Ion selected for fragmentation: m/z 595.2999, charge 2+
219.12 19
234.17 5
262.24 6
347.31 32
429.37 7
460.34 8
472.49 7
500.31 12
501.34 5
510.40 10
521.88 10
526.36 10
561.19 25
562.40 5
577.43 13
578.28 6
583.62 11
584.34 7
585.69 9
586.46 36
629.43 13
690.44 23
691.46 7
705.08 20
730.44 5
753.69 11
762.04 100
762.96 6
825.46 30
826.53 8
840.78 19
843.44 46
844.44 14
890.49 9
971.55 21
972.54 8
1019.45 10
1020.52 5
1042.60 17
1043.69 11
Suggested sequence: VAEEAETIKAE
Posterior probability: 99%
Alternative assignments: none in contention
Modifications: none
Chemical formula: C50H84N12O21
Error: -1.8 ppm
Intensity explained: 58%
Neutral mass: 1188.585 Da
Order not shown by the fragments: V1-A2
Assigned peaks: 219.12 y2+, 347.31 y3+, 429.37 b4+, 460.34 y4+, 500.31 b5+, 501.34 b5+ M+1, 510.40 y9++, 521.88 b10++, 586.46 precursor-H2O++, 629.43 b6+, 690.44 y6+, 691.46 y6+ M+1, 730.44 b7+, 825.46 b8-H2O+, 826.53 b8-H2O+ M+1, 843.44 b8+, 844.44 b8+ M+1, 890.49 y8+, 971.55 b9+, 972.54 b9+ M+1, 1019.45 y9+, 1020.52 y9+ M+1, 1042.60 b10+, 1043.69 b10+ M+1

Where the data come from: Species in the dataset: Bathymodiolus thermophilus and Bathymodiolus azoricus. Recorded for this sample: material: gill tissue. The protease used was trypsin. The fragment scans are low resolution (about ±0.5 m/z).